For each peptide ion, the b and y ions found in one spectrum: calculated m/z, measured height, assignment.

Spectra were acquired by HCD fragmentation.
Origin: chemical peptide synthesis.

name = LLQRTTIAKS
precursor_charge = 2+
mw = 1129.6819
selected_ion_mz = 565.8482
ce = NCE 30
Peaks
(106.0499 2)[y1] (227.1754 6)[b2]
(234.1448 29)[y2] (305.1819 13)[y3]
(357.2189 5)[b6^2+] (413.7609 2)[b7^2+]
(418.2660 3)[y4] (449.2794 2)[b8^2+]
(452.7642 5)[y8^2+] (509.3062 6)[y9^2+]
(511.3351 4)[b4] (513.3269 16)[b9^2+]
(612.3828 3)[b5] (620.3614 1)[y6]
(713.4304 14)[b6] (776.4625 2)[y7]
(826.5145 44)[b7] (897.5516 100)[b8]
(904.5211 8)[y8]

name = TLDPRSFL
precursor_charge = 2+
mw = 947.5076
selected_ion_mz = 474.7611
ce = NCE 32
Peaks
(132.1019 4)[y1] (215.1390 9)[b2]
(310.1818 1)[y5^2+] (330.1660 3)[b3]
(619.3562 100)[y5] (734.3832 9)[y6]
(817.4203 1)[b7]

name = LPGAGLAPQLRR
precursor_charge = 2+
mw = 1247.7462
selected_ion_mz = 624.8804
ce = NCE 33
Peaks
(175.1190 31)[y1] (211.1441 6)[b2]
(268.1656 5)[b3] (331.2201 1)[y2]
(339.2027 4)[b4] (370.7299 2)[y6^2+]
(396.2242 9)[b5] (427.2720 2)[y7^2+]
(455.7827 4)[y8^2+] (491.3012 4)[y9^2+]
(509.3082 4)[b6] (519.8120 17)[y10^2+]
(537.8246 2)[b11^2+] (568.3384 100)[y11^2+]
(580.3453 6)[b7] (669.4155 12)[y5]
(740.4526 6)[y6] (853.5366 2)[y7]
(910.5581 6)[y8] (981.5952 1)[y9]
(1038.6167 8)[y10] (1074.6418 9)[b11]
(1135.6694 1)[y11]